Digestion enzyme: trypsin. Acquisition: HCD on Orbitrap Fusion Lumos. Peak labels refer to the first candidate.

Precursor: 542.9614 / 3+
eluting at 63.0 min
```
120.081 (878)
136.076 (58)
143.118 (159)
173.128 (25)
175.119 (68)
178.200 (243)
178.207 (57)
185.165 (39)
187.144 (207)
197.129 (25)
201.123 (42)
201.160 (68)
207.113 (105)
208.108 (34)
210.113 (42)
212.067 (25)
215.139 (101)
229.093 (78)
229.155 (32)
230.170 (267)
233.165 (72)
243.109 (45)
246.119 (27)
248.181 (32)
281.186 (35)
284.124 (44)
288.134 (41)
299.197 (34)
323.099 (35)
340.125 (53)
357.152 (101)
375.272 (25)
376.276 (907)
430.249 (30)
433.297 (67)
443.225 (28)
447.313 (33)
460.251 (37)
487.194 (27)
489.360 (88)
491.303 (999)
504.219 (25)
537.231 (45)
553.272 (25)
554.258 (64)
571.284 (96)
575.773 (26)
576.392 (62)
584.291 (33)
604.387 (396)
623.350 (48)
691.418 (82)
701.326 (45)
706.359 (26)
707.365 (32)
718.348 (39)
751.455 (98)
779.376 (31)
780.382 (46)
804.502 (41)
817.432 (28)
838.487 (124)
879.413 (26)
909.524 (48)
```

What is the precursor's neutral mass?
1625.862 Da [(m/z − 1.00728) × 3].

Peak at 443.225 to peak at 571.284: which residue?
The observed gap, 128.059, agrees with the residue mass of glutamine (Q), 128.059.

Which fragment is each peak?
imm(F) 120.08, a2 187.14, b2-H2O 197.13, b2 215.14, internal NN 229.09, cleaved tag 230.17, internal NQ 243.11, internal NNQ 357.15, y1 376.28, b4 443.23, y2 491.30, internal NNQF 504.22, b5-H2O 553.27, b5-NH3 554.26, b5 571.28, y3 604.39, b6-NH3 701.33, b6 718.35, y4 751.46, y5 838.49, y6 909.52

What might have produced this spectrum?
TLNNQFASFIDK[TMT6plex] 99%